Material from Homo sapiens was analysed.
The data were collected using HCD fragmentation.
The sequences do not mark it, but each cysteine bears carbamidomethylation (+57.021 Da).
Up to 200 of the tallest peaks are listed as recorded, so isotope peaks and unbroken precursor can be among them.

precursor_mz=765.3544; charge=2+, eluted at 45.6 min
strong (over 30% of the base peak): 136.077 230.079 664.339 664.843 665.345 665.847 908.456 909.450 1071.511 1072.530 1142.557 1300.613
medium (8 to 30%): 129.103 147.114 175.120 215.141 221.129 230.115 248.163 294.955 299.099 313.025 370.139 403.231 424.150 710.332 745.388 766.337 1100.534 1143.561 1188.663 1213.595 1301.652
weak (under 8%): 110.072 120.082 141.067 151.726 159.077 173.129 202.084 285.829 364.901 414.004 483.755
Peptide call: NDSAAYYLNDLDR, 99%
Modified residues: none
Intensity explained: 47%
Measured neutral mass: 1528.694 Da
What each peak is:
136.077 → imm Y
141.067 → int(SA-18)
159.077 → int(SA)
175.120 → y1
202.084 → a2
230.079 → b2
230.115 → int(SAA)
299.099 → b3-18
370.139 → b4-18
403.231 → y3
745.388 → y6
908.456 → y7
1071.511 → y8
1142.557 → y9
1143.561 → y9 isotope
1213.595 → y10
1300.613 → y11